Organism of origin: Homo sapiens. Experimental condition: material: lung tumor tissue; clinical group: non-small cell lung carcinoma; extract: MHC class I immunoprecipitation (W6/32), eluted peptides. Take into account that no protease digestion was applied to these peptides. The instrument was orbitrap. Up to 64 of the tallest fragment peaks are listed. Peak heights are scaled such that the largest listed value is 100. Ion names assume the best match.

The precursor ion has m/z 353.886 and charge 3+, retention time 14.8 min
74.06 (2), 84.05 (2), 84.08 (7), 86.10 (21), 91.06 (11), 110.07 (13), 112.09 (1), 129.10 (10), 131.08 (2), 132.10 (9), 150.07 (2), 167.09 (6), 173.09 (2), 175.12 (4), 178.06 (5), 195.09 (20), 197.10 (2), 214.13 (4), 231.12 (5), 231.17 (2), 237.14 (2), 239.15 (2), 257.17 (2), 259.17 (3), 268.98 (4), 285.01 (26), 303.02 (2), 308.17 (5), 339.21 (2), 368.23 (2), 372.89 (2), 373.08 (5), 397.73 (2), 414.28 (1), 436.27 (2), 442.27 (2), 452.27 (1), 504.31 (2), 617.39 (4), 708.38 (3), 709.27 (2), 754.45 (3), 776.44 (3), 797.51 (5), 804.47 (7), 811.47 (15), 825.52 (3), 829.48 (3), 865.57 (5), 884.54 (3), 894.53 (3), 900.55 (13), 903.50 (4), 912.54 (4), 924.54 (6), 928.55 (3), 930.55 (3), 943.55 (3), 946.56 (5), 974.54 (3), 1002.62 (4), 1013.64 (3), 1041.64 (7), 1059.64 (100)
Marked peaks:
- 132.10: y1 +L
- 231.17: y2 +V
- 368.23: y3 +H
- 865.57: y7
- 1002.62: y8 +H
- 195.09: b2 +GH
- 308.17: b3 +L
- 436.27: b4 +K
- 829.48: b7 +QKH
- 928.55: b8 +V
- 811.47: b7-18
- 167.09: a2
- 900.55: a8
- 1059.64: p
- 84.05: Imm-Q-17
- 84.08: Imm-K-17
- 86.10: Imm-L/I
- 110.07: Imm-H
Candidate: GHLKQKHVL
Confidence: confident
Modified residues: none
Calculated mass: 1058.6349 Da
Cleavages seen: 7 of 8
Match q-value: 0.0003
Species: Homo sapiens
Neutral mass: 1058.636 Da
Order taken from the database: Q5-K6